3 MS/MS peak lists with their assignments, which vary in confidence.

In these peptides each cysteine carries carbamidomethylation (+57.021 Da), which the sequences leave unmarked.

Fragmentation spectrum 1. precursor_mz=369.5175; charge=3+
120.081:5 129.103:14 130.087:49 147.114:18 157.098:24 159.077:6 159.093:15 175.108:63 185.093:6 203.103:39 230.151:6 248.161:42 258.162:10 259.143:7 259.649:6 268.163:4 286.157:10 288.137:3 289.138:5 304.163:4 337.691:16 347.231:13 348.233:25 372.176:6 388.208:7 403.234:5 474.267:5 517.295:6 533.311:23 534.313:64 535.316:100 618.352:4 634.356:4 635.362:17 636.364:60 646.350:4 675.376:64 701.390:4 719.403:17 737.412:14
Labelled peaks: nothing assigned
Peptide call: no confident match

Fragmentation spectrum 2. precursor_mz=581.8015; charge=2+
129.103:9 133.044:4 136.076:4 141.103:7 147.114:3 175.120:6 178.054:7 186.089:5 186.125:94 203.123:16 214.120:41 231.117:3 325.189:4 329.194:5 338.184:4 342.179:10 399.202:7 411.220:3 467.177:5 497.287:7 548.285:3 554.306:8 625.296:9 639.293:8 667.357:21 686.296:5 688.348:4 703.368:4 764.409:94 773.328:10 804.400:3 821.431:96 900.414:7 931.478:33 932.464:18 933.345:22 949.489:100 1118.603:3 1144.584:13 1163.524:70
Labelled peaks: nothing assigned
Peptide call: no confident match

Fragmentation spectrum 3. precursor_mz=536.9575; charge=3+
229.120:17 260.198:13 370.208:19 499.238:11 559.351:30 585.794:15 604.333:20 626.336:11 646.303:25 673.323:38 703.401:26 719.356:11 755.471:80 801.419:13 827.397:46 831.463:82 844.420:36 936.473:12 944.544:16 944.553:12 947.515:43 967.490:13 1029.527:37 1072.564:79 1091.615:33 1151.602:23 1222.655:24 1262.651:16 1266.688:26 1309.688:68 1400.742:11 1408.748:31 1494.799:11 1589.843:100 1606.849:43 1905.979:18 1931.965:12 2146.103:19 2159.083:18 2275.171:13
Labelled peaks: nothing assigned
Peptide call: unassigned

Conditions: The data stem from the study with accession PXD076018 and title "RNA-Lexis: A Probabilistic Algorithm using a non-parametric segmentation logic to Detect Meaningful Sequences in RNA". Sample species: Homo sapiens. Proteolysis was carried out with trypsin. The mass spectrometer was Orbitrap Exploris 480. The software merged each recognised isotope cluster into one peak at charge 1.